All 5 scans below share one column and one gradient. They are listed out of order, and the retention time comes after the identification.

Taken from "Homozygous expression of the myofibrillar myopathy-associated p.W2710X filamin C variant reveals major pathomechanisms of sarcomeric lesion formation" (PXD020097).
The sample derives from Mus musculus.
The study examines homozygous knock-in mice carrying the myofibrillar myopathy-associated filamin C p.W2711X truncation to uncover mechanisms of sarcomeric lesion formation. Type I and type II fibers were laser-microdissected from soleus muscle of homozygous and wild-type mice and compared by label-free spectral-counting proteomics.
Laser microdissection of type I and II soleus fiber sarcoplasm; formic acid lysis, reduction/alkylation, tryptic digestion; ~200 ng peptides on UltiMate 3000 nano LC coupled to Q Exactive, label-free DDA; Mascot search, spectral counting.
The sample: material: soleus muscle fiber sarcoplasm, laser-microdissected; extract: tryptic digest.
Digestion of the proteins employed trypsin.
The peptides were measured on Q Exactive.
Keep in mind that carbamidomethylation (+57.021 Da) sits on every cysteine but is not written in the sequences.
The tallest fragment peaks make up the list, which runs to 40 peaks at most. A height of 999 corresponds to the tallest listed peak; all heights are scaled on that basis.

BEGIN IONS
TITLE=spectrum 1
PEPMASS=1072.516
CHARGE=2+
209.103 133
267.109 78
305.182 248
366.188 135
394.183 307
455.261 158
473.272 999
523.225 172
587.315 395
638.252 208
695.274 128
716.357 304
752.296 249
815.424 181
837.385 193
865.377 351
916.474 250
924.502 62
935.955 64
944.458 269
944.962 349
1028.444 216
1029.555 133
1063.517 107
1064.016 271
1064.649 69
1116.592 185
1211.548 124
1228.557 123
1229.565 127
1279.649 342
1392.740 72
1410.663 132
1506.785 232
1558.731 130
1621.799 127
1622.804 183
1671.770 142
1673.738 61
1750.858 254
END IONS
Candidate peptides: {"NAAHEDGGIYSLTVENPAGTK": "99%"}
Marked peaks: y5 at 473.272 | y6 at 587.315 | b9 at 865.377 | y18²⁺ iso1 at 944.962 | y12 at 1279.649 | b4 at 394.183 | y7 at 716.357 | precursor-NH3²⁺ at 1064.016 | y18²⁺ at 944.458 | y17 at 1750.858 | y9 at 916.474 | b8 at 752.296 | y3 at 305.182 | y15 at 1506.785 | b10 at 1028.444 | b6 at 638.252 | a9 at 837.385 | y11 at 1116.592 | y16 iso1 at 1622.804 | y8 at 815.424 | b5 at 523.225 | y5-H2O at 455.261 | b16 at 1671.770 | a4 at 366.188 | y10 at 1029.555 | AH internal at 209.103 | b14-H2O at 1410.663 | b7 at 695.274 | y16 at 1621.799 | b12 iso1 at 1229.565 | b12 at 1228.557 | precursor-H2O²⁺ at 1063.517 | HE internal at 267.109 | y13 at 1392.740 | y18-NH3²⁺ at 935.955
Eluted at 51.6 min

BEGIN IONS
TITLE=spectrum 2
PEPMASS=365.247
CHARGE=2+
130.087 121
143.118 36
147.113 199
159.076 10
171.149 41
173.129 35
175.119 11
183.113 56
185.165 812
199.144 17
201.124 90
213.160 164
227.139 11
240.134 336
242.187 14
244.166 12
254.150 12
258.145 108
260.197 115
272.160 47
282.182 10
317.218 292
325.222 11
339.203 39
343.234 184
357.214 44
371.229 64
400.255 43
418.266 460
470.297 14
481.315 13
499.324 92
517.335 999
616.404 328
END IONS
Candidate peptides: {"LVVTGLK": "99%"}
Marked peaks: y5 at 517.335 | a2 at 185.165 | y4 at 418.266 | VTG-H2O internal at 240.134 | y6 at 616.404 | y3 at 317.218 | y1 at 147.113 | b2 at 213.160 | y1-NH3 at 130.087 | y2 at 260.197 | VTG internal at 258.145 | y5-H2O at 499.324 | y4-NH3²⁺ at 201.124 | VTGL internal at 371.229 | TGL internal at 272.160 | VVTG internal at 357.214 | y4-H2O at 400.255 | VV-CO internal at 171.149 | VV internal at 199.144 | y2-H2O at 242.187 | b5 at 470.297 | TGL-H2O internal at 254.150 | TG internal at 159.076
Eluted at 38.6 min

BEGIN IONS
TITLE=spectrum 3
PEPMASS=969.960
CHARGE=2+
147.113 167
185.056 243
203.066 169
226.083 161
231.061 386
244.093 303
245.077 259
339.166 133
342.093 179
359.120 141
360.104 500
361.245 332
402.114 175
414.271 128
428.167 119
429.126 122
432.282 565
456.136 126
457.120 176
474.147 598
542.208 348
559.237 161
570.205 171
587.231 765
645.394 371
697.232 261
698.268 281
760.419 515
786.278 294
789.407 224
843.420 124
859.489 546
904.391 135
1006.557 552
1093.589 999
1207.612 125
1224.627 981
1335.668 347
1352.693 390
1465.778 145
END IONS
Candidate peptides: {"DDENLQMSFVDNVATLK": "99%"}
Marked peaks: y10 at 1093.589 | y11 at 1224.627 | b5 at 587.231 | b4 at 474.147 | y4 at 432.282 | y9 at 1006.557 | y8 at 859.489 | y7 at 760.419 | b3 at 360.104 | y12 at 1352.693 | b2 at 231.061 | y6 at 645.394 | y12-NH3 at 1335.668 | y3 at 361.245 | EN internal at 244.093 | b6-NH3 at 698.268 | DE internal at 245.077 | b3-H2O at 342.093 | b4-NH3 at 457.120 | b5-NH3 at 570.205 | a2 at 203.066 | y1 at 147.113 | a5 at 559.237 | EN-H2O internal at 226.083 | y13 at 1465.778 | DEN internal at 359.120 | y4-H2O at 414.271 | b4-H2O at 456.136 | y11-NH3 at 1207.612
Eluted at 86.5 min

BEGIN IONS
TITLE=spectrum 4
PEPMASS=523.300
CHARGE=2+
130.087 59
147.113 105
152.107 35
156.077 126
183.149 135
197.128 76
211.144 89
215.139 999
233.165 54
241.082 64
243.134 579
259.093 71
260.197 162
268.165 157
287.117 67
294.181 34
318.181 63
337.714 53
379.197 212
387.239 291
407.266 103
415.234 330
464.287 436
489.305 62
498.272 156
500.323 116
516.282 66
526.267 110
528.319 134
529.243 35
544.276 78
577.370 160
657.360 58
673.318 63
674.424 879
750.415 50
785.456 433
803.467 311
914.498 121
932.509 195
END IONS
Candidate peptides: {"LEEPLGFIK": "99%"}
Marked peaks: a2 at 215.139 | y6 at 674.424 | b2 at 243.134 | y4 at 464.287 | y7-H2O at 785.456 | PLGF internal at 415.234 | y7 at 803.467 | y8 at 932.509 | y2 at 260.197 | y5 at 577.370 | PLG internal at 268.165 | PL-CO internal at 183.149 | PLGFI internal at 528.319 | y8-H2O at 914.498 | y1 at 147.113 | y3 at 407.266 | PL internal at 211.144 | EE internal at 259.093 | EE-H2O internal at 241.082 | LGF internal at 318.181 | y1-NH3 at 130.087 | y6²⁺ at 337.714
Eluted at 65.4 min

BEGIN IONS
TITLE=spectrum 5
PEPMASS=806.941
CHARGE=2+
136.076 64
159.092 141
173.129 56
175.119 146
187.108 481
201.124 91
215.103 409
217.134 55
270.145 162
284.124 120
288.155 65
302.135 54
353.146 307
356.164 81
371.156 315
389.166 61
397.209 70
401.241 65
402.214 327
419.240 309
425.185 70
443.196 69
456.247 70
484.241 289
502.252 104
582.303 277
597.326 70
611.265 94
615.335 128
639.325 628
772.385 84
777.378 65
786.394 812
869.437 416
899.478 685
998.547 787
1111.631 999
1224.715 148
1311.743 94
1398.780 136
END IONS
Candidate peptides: {"DVSSIIVLFGYPFR": "99%"}
Marked peaks: y9 at 1111.631 | y6 at 786.394 | y8 at 998.547 | y7 at 899.478 | y5 at 639.325 | a2 at 187.108 | b2 at 215.103 | y3-NH3 at 402.214 | b4-H2O at 371.156 | y3 at 419.240 | b5-H2O at 484.241 | y4 at 582.303 | SSI-H2O internal at 270.145 | y10 at 1224.715 | y1 at 175.119 | y12 at 1398.780 | b6 at 615.335 | b3-H2O at 284.124 | b5 at 502.252 | y11 at 1311.743 | SI internal at 201.124 | b6-H2O at 597.326 | SSII internal at 401.241 | SSI internal at 288.155 | imm(Y) at 136.076 | b4 at 389.166 | SI-CO internal at 173.129 | b3 at 302.135
Eluted at 115.0 min